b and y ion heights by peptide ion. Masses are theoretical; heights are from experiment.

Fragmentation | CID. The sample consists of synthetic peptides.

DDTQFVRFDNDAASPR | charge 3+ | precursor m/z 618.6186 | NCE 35
175.119	3	y(1)
180.106	1	y(3)++
231.061	44	b(2)
251.143	3	y(5)++
272.172	41	y(2)
308.656	3	y(6)++
332.109	63	b(3)
359.204	255	y(3)
365.678	27	y(7)++
423.191	46	y(8)++
430.241	546	y(4)
460.167	58	b(4)
496.725	72	y(9)++
501.278	432	y(5)
505.241	20	b(8)++
562.754	100	b(9)++
574.776	999	y(10)++
607.236	725	b(5)
619.775	1	b(10)++
624.310	241	y(11)++
677.289	188	b(11)++
697.844	967	y(12)++
706.304	250	b(6)
712.807	242	b(12)++
730.348	203	y(7)
748.326	262	b(13)++
761.873	239	y(13)++
791.842	59	b(14)++
812.397	139	y(14)++
840.368	2	b(15)++
845.375	48	y(8)
862.405	86	b(7)
869.911	8	y(15)++
992.443	64	y(9)
1009.474	19	b(8)
1124.501	34	b(9)
1238.544	6	b(10)
1247.613	1	y(11)
1353.571	2	b(11)

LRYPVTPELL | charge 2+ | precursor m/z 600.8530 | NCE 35
245.186	39	y(2)
270.192	33	b(2)
315.192	1	b(5)++
365.716	1	b(6)++
374.229	2	y(3)
414.242	5	b(7)++
433.256	26	b(3)
471.281	351	y(4)
478.764	82	b(8)++
530.309	1	b(4)
535.306	999	b(9)++
544.311	4	y(9)++
572.329	88	y(5)
629.377	103	b(5)
671.397	1	y(6)
730.425	409	b(6)
768.450	24	y(7)
827.477	1	b(7)
931.513	70	y(8)
956.520	113	b(8)
1069.604	29	b(9)
1087.615	1	y(9)

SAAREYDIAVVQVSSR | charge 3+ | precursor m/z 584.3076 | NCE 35
175.095	17	y(3)++
175.119	17	y(1)
230.114	3	b(3)
258.132	4	b(5)++
262.151	214	y(2)
288.659	32	y(5)++
338.193	97	y(6)++
349.183	411	y(3)
386.215	18	b(4)
387.727	97	y(7)++
397.177	7	b(7)++
423.246	65	y(8)++
448.251	369	y(4)
453.719	101	b(8)++
479.788	17	y(9)++
489.238	390	b(9)++
515.257	14	b(5)
537.301	35	y(10)++
538.772	879	b(10)++
576.310	507	y(5)
588.306	79	b(11)++
618.833	11	y(11)++
652.336	309	b(12)++
675.378	416	y(6)
678.321	27	b(6)
683.354	19	y(12)++
701.870	999	b(13)++
745.386	985	b(14)++
774.447	175	y(7)
788.902	38	b(15)++
793.348	52	b(7)
796.923	17	y(14)++
832.442	4	y(15)++
845.484	55	y(8)
906.432	82	b(8)
958.568	5	y(9)
977.469	230	b(9)
1073.595	1	y(10)
1076.537	194	b(10)
1175.605	38	b(11)
1236.658	1	y(11)
1303.664	2	b(12)

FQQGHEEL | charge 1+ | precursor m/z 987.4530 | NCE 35
276.134	1	b(2)
390.187	5	y(3)
404.193	8	b(3)
461.214	5	b(4)
527.246	150	y(4)
584.267	163	y(5)
598.273	306	b(5)
712.326	185	y(6)
727.316	750	b(6)
840.385	9	y(7)
856.358	999	b(7)

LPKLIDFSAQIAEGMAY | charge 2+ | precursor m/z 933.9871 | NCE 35
339.239	67	b(3)
384.159	76	y(3)
441.180	61	y(4)
452.323	141	b(4)
493.289	6	b(9)++
557.319	15	b(10)++
565.407	280	b(5)
570.223	147	y(5)
641.260	331	y(6)
649.379	38	b(12)++
680.434	407	b(6)
713.901	105	b(13)++
742.411	308	b(14)++
754.344	207	y(7)
807.932	564	b(15)++
827.503	516	b(7)
843.450	745	b(16)++
877.445	192	y(16)++
882.403	137	y(8)
914.535	159	b(8)
953.440	101	y(9)
985.572	281	b(9)
1040.472	119	y(10)
1113.630	493	b(10)
1187.540	233	y(11)
1226.714	999	b(11)
1297.751	619	b(12)
1302.567	152	y(12)
1415.651	31	y(13)
1426.794	512	b(13)
1483.816	132	b(14)
1528.735	37	y(14)
1614.856	57	b(15)
1656.830	23	y(15)
1685.893	8	b(16)
1753.883	1	y(16)

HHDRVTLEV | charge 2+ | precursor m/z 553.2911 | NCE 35
247.129	31	y(2)
275.125	166	b(2)
323.164	15	b(5)++
360.213	10	y(3)
373.688	15	b(6)++
390.152	29	b(3)
416.232	28	y(7)++
430.230	169	b(7)++
461.261	14	y(4)
484.762	701	y(8)++
494.752	999	b(8)++
546.253	19	b(4)
560.329	1	y(5)
645.322	27	b(5)
716.430	66	y(6)
746.369	17	b(6)
831.457	266	y(7)
859.453	66	b(7)
968.516	88	y(8)
988.496	27	b(8)

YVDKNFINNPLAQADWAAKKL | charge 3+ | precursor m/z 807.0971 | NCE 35
230.168	15	y(4)++
260.197	80	y(2)
263.139	45	b(2)
358.726	77	y(6)++
378.166	51	b(3)
384.190	35	b(6)++
388.292	62	y(3)
416.240	35	y(7)++
451.758	44	y(8)++
459.329	79	y(4)
506.261	83	b(4)
530.366	92	y(5)
551.306	125	y(10)++
554.775	179	b(9)++
603.301	179	b(10)++
607.848	108	y(11)++
620.304	167	b(5)
656.375	434	y(12)++
659.843	181	b(11)++
695.362	97	b(12)++
713.396	301	y(13)++
716.445	676	y(6)
759.391	188	b(13)++
767.372	348	b(6)
770.418	671	y(14)++
794.910	262	b(14)++
826.960	226	y(15)++
831.472	363	y(7)
852.423	316	b(15)++
880.456	290	b(7)
900.494	473	y(16)++
902.509	406	y(8)
945.463	138	b(16)++
957.515	999	y(17)++
980.981	93	b(17)++
994.499	284	b(8)
1016.500	145	b(18)++
1021.563	135	y(18)++
1030.568	320	y(9)
1079.076	665	y(19)++
1080.547	265	b(19)++
1101.605	469	y(10)
1108.542	359	b(9)
1128.610	42	y(20)++
1144.595	127	b(20)++
1205.595	17	b(10)
1214.689	76	y(11)
1311.742	144	y(12)
1318.679	69	b(11)
1389.716	74	b(12)
1425.785	19	y(13)
1517.775	7	b(13)
1539.828	11	y(14)
1652.912	4	y(15)
1703.839	17	b(15)
1889.918	3	b(16)
1960.955	4	b(17)

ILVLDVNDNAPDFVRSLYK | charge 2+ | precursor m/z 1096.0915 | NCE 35
310.176	15	y(2)
326.244	45	b(3)
423.260	32	y(3)
439.328	28	b(4)
510.292	66	y(4)
554.355	95	b(5)
562.809	23	y(9)++
598.327	25	y(10)++
653.423	82	b(6)
655.349	69	y(11)++
666.393	196	y(5)
712.862	26	y(12)++
765.462	123	y(6)
767.466	56	b(7)
769.884	59	y(13)++
819.418	680	y(14)++
841.449	47	b(15)++
876.931	228	y(15)++
882.493	232	b(8)
884.965	38	b(16)++
912.530	892	y(7)
941.507	27	b(17)++
996.536	160	b(9)
1023.039	66	b(18)++
1027.557	64	y(8)
1067.573	405	b(10)
1124.610	986	y(9)
1164.626	12	b(11)
1195.647	252	y(10)
1279.653	143	b(12)
1309.690	999	y(11)
1424.717	198	y(12)
1426.721	40	b(13)
1525.790	40	b(14)
1538.760	386	y(13)
1637.828	239	y(14)
1681.891	89	b(15)
1752.855	177	y(15)
1768.923	26	b(16)
1865.939	84	y(16)
1882.007	163	b(17)
1965.008	24	y(17)

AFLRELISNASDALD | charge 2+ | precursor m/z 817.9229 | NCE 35
247.129	22	y(2)
318.166	18	y(3)
332.197	6	b(3)
422.258	4	b(7)++
433.193	18	y(4)
488.298	41	b(4)
520.225	60	y(5)
522.795	6	b(9)++
558.314	28	b(10)++
591.262	50	y(6)
601.830	14	b(11)++
617.341	34	b(5)
652.328	13	y(12)++
659.344	248	b(12)++
694.862	999	b(13)++
705.305	66	y(7)
708.870	36	y(13)++
730.425	248	b(6)
751.404	937	b(14)++
782.404	17	y(14)++
792.337	456	y(8)
843.509	918	b(7)
905.421	130	y(9)
930.541	131	b(8)
1018.505	20	y(10)
1044.584	146	b(9)
1115.621	231	b(10)
1147.548	23	y(11)
1202.653	86	b(11)
1303.649	15	y(12)
1317.680	89	b(12)
1388.717	169	b(13)
1416.733	5	y(13)
1501.801	1	b(14)
1563.801	1	y(14)

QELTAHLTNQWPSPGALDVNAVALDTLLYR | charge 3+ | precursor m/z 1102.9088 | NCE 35
338.182	18	y(2)
371.193	10	b(3)
390.716	3	y(6)++
397.214	2	b(7)++
451.266	51	y(3)
472.240	2	b(4)
543.277	6	b(5)
564.350	20	y(4)
568.788	11	b(10)++
661.828	14	b(11)++
665.398	112	y(5)
674.385	7	y(12)++
680.336	8	b(6)
710.354	33	b(12)++
731.899	3	y(13)++
753.870	23	b(13)++
780.425	223	y(6)
788.441	5	y(14)++
793.420	12	b(7)
802.397	10	b(14)++
830.908	13	b(15)++
852.470	17	y(16)++
866.426	55	b(16)++
893.509	227	y(7)
894.468	80	b(8)
900.996	477	y(17)++
922.968	89	b(17)++
944.512	28	y(18)++
964.546	512	y(8)
980.482	74	b(18)++
993.039	999	y(19)++
1008.511	37	b(9)
1030.016	244	b(19)++
1063.615	287	y(9)
1086.078	357	y(20)++
1087.037	118	b(20)++
1122.556	73	b(21)++
1134.652	149	y(10)
1136.569	169	b(10)
1150.108	41	y(21)++
1172.090	246	b(22)++
1207.129	122	y(22)++
1207.609	122	b(23)++
1248.695	277	y(11)
1257.653	100	y(23)++
1264.151	136	b(24)++
1314.195	35	y(24)++
1321.664	69	b(25)++
1322.649	506	b(11)
1347.763	115	y(12)
1372.188	19	b(26)++
1382.724	16	y(25)++
1418.243	13	y(26)++
1419.702	43	b(12)
1462.790	191	y(13)
1468.767	20	y(27)++
1485.272	75	b(28)++
1506.734	167	b(13)
1525.309	29	y(28)++
1566.804	52	b(29)++
1575.874	88	y(14)
1589.830	6	y(29)++
1603.786	1	b(14)
1646.911	19	y(15)
1660.808	4	b(15)
1703.933	9	y(16)
1731.845	14	b(16)
1800.985	59	y(17)
1844.929	5	b(17)
1888.017	25	y(18)
1959.956	3	b(18)
1985.070	60	y(19)

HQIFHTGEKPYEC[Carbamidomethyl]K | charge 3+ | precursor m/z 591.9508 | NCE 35
190.108	4	b(3)++
218.597	32	y(3)++
266.125	215	b(2)
300.128	59	y(4)++
307.143	417	y(2)
332.172	145	b(5)++
348.655	106	y(5)++
379.209	122	b(3)
382.696	155	b(6)++
411.206	58	b(7)++
412.702	109	y(6)++
436.186	107	y(3)
475.728	229	b(8)++
477.223	270	y(7)++
505.734	192	y(8)++
526.277	210	b(4)
539.775	554	b(9)++
556.258	458	y(9)++
588.301	10	b(10)++
599.249	11	y(4)
624.788	86	y(10)++
663.336	243	b(5)
669.833	131	b(11)++
696.302	615	y(5)
698.322	370	y(11)++
734.354	708	b(12)++
754.864	999	y(12)++
764.384	93	b(6)
814.370	394	b(13)++
818.893	523	y(13)++
821.405	94	b(7)
824.397	327	y(6)
950.448	121	b(8)
953.440	55	y(7)
1010.461	143	y(8)
1078.543	30	b(9)
1111.509	31	y(9)
1248.568	6	y(10)
1338.659	6	b(11)
1395.636	14	y(11)

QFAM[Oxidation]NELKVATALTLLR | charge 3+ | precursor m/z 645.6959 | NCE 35
201.147	5	y(3)++
251.671	4	y(4)++
276.134	32	b(2)
288.203	135	y(2)
308.213	7	y(5)++
347.171	21	b(3)
394.255	37	y(7)++
401.287	331	y(3)
429.774	14	y(8)++
479.308	29	y(9)++
489.739	27	b(8)++
494.207	15	b(4)
502.335	765	y(4)
539.273	133	b(9)++
543.356	150	y(10)++
574.792	248	b(10)++
599.898	368	y(11)++
608.250	623	b(5)
615.419	819	y(5)
625.316	107	b(11)++
660.834	67	b(12)++
664.419	9	y(12)++
686.456	503	y(6)
717.376	136	b(13)++
721.440	78	y(13)++
737.292	57	b(6)
767.900	106	b(14)++
787.504	999	y(7)
794.958	70	y(14)++
824.442	18	b(15)++
830.477	541	y(15)++
850.376	132	b(7)
858.541	495	y(8)
880.984	65	b(16)++
904.011	33	y(16)++
957.609	220	y(9)
978.471	17	b(8)
1077.540	18	b(9)
1085.704	19	y(10)
1148.577	13	b(10)
1249.625	1	b(11)
1320.662	1	b(12)
1433.746	2	b(13)

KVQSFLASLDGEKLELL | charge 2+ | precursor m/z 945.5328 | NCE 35
356.229	41	b(3)
374.229	3	y(3)
431.245	18	b(8)++
443.261	20	b(4)
487.313	14	y(4)
515.295	6	y(9)++
545.301	11	b(10)++
590.330	100	b(5)
594.330	4	y(11)++
615.408	114	y(5)
638.333	12	b(12)++
702.380	22	b(13)++
703.414	234	b(6)
724.406	6	y(13)++
744.450	70	y(6)
758.922	211	b(14)++
774.451	354	b(7)
801.472	310	y(7)
823.443	739	b(15)++
861.483	120	b(8)
879.985	999	b(16)++
881.485	149	y(16)++
916.499	152	y(8)
974.567	183	b(9)
1029.583	92	y(9)
1089.594	449	b(10)
1116.615	260	y(10)
1146.615	29	b(11)
1187.652	226	y(11)
1275.658	254	b(12)
1300.736	120	y(12)
1403.753	102	b(13)
1447.804	37	y(13)
1516.837	59	b(14)
1534.836	60	y(14)
1645.880	31	b(15)
1662.895	27	y(15)
1761.963	21	y(16)